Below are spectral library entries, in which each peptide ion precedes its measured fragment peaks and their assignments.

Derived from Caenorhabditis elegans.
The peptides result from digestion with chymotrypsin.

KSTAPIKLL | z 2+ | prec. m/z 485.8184
101.107 | 28 <a1> / 102.055 | 62 / 120.081 | 63 / 129.102 | 999 /
130.050 | 22 / 132.102 | 42 <y1> / 141.066 | 28 / 166.086 | 57 /
169.097 | 37 / 171.113 | 44 / 183.149 | 137 / 197.165 | 69 /
198.124 | 69 <b2-H2O> / 199.181 | 30 / 211.144 | 162 / 216.134 | 49 <b2> /
224.176 | 20 / 228.171 | 31 / 242.114 | 31 / 242.187 | 85 /
245.186 | 196 <y2> / 274.188 | 50 / 282.182 | 51 <int. API> / 339.240 | 335 <int. PIK> /
352.199 | 21 / 355.271 | 27 <y3-H2O> / 357.177 | 53 <int. STAP> / 360.225 | 20 <a4> /
370.209 | 47 <b4-H2O> / 373.282 | 163 <y3> / 383.229 | 28 <int. TAPI> / 383.266 | 50 /
388.220 | 117 <b4> / 406.275 | 30 / 410.278 | 46 <int. APIK> / 434.314 | 47 /
452.324 | 125 <int. PIKL> / 456.283 | 42 / 470.262 | 44 / 482.273 | 43 /
523.362 | 28 / 539.295 | 36 / 552.352 | 22 / 562.335 | 24 /
570.363 | 134 <a6> / 580.346 | 61 <b6-H2O> / 583.321 | 121 / 583.419 | 133 <y5> /
598.357 | 310 <b6> / 606.398 | 53 / 615.383 | 75 / 624.410 | 69 /
654.457 | 37 <y6> / 675.418 | 19 / 693.431 | 116 / 711.440 | 125 /
721.408 | 29 / 726.452 | 191 <b7> / 739.413 | 27 / 803.514 | 20 /
812.464 | 19 / 822.449 | 37 / 839.536 | 84 <b8> / 842.536 | 69 <y8>
Certainty: 99%

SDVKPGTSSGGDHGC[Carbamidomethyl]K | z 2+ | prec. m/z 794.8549
134.081 | 55 / 135.776 | 18 / 157.466 | 21 / 176.092 | 36 /
193.118 | 44 / 197.200 | 22 / 203.066 | 64 <b2> / 205.118 | 72 /
226.967 | 26 / 228.171 | 123 <int. VK> / 293.156 | 28 / 302.135 | 37 <b3> /
307.143 | 69 <y2> / 325.845 | 26 / 364.166 | 82 <y3> / 499.826 | 30 /
501.225 | 223 <y4> / 516.200 | 31 / 571.238 | 46 <y12-H2O++> / 580.246 | 135 <y12++> /
644.293 | 57 <y13++> / 659.263 | 63 / 730.294 | 56 <y7> / 768.327 | 33 /
778.314 | 41 / 817.327 | 58 <y8> / 853.346 | 59 / 904.360 | 61 <y9> /
985.379 | 38 / 1005.409 | 43 <y10> / 1013.378 | 88 / 1031.387 | 116 /
1044.424 | 44 <y11-H2O> / 1062.426 | 141 <y11> / 1088.475 | 30 / 1123.458 | 49 /
1141.472 | 181 <y12-H2O> / 1159.480 | 999 <y12> / 1287.580 | 50 <y13>
Certainty: 99%

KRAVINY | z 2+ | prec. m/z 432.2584
102.055 | 76 / 110.071 | 321 / 115.087 | 48 / 120.081 | 140 /
129.102 | 472 / 130.050 | 63 / 133.061 | 52 / 136.076 | 953 <Imm-Y> /
157.134 | 44 / 159.077 | 49 / 159.092 | 43 / 165.055 | 340 /
166.086 | 62 / 171.113 | 45 / 173.129 | 48 / 174.055 | 47 /
175.119 | 46 / 182.081 | 432 <y1> / 185.103 | 45 / 185.165 | 77 /
188.071 | 90 / 216.066 | 100 / 237.087 | 159 / 250.119 | 59 /
251.151 | 60 / 261.088 | 52 / 262.071 | 198 / 262.190 | 63 /
262.669 | 47 / 268.177 | 98 <b2-NH3> / 275.695 | 48 <b5-H2O++> / 279.098 | 154 <y2-NH3> /
284.700 | 42 <b5++> / 285.203 | 103 <b2> / 296.124 | 63 <y2> / 329.724 | 47 /
333.208 | 53 <b6-NH3++> / 356.241 | 67 <b3> / 410.288 | 150 / 427.315 | 392 <a4> /
438.283 | 198 <b4-NH3> / 454.325 | 60 / 455.310 | 355 <b4> / 458.272 | 72 /
465.294 | 55 / 507.304 | 62 / 523.373 | 65 / 524.332 | 113 /
540.399 | 999 <a5> / 551.368 | 70 <b5-NH3> / 552.326 | 178 / 557.342 | 95 /
568.394 | 397 <b5> / 569.352 | 69 / 611.436 | 66 / 637.418 | 48 /
652.308 | 46 / 654.442 | 71 <a6> / 665.408 | 57 <b6-NH3> / 682.438 | 393 <b6> /
688.427 | 43 / 705.408 | 43 / 746.366 | 43 / 818.493 | 62
Certainty: 99%